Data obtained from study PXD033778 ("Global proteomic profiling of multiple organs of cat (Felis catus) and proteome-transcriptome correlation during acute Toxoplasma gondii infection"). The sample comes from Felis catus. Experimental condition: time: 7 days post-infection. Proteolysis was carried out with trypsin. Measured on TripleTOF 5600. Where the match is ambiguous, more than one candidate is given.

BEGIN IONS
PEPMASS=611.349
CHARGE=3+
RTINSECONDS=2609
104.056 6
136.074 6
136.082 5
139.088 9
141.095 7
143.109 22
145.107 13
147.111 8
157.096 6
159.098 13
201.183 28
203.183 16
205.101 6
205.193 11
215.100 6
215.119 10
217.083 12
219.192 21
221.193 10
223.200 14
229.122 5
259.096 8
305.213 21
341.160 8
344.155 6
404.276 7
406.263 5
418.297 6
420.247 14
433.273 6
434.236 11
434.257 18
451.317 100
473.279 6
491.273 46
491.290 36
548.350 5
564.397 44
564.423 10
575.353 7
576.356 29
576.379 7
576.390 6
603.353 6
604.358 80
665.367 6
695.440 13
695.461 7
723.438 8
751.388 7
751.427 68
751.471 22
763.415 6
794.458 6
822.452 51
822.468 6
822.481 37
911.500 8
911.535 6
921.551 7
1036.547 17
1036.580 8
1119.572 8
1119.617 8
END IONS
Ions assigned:
451.317 y1 +K(itraq8)
564.397 y2 +L
695.440 y3 +M
911.535 y5 +DT
434.257 b1 +(itraq8)-E
491.273 b2 +G
604.358 b3 +I
751.427 b4 +F
822.468 b5 +A
921.551 b6 +V
1036.547 b7 +D
1119.617 b8-H2O
406.263 a1
576.356 a3
215.100 VD internal
217.083 DT internal
305.213 cleaved tag
Shortlist: {"(itraq8)-EGIFAVDTMLK(itraq8)": "high"}
Modifications: an iTRAQ 8-plex tag on the N-terminus and an iTRAQ 8-plex tag on K11
Share of listed intensity explained: 48%
Backbone bonds with an ion: 10 of 10
Taxon: Felis catus
Residues whose order the peaks leave open: none